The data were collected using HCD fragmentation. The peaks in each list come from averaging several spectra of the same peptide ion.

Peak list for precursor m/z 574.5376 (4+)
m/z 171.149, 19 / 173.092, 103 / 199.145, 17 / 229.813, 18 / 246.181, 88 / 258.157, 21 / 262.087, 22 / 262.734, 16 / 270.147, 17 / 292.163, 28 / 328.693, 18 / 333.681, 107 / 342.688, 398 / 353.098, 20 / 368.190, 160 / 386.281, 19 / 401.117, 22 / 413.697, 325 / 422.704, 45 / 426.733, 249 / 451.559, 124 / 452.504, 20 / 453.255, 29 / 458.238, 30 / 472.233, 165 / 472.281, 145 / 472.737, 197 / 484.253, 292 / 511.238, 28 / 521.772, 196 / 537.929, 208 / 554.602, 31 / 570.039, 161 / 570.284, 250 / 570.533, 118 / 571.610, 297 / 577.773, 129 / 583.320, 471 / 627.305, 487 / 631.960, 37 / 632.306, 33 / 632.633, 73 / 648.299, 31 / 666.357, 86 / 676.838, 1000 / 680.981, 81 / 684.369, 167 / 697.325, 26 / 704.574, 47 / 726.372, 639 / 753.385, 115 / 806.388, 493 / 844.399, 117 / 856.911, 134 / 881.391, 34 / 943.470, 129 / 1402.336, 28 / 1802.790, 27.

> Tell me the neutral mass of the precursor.
In daltons, 2294.121, from (m/z − 1.00728) × 4.

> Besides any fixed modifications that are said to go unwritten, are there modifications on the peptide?
Yes, carbamidomethylation on C7.

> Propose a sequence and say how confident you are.
RTPEVTC[Carbamidomethyl]VVVDVSHEDPEVK 0.99

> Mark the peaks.
676.84 [y12^2] | 726.37 [y13^2] | 806.39 [y14^2] | 627.31 [y11^2] | 583.32 [b5] | 342.69 [b6^2] | 413.70 [b7-18^2] | 571.61 [y15^3] | 484.25 [b4] | 570.28 [b15^3] | 537.93 [y14^3] | 472.74 [b8^2 isotope] | 521.77 [b9^2] | 684.37 [b6] | 472.23 [b8^2] | 570.04 [prec-18^4] | 472.28 [y4] | 856.91 [y15^2] | 577.77 [y10^2] | 943.47 [b8] | 451.56 [y12^3] | 844.40 [b7] | 333.68 [b6-18^2] | 246.18 [y2] | 666.36 [b6-18] | 422.70 [b7^2] | 458.24 [int. C[Carbamidomethyl]VVV] | 292.16 [b5^2] | 262.09 [int. TC[Carbamidomethyl]] | 258.16 [b2] | 171.15 [int. VV-28] | 199.15 [int. VV]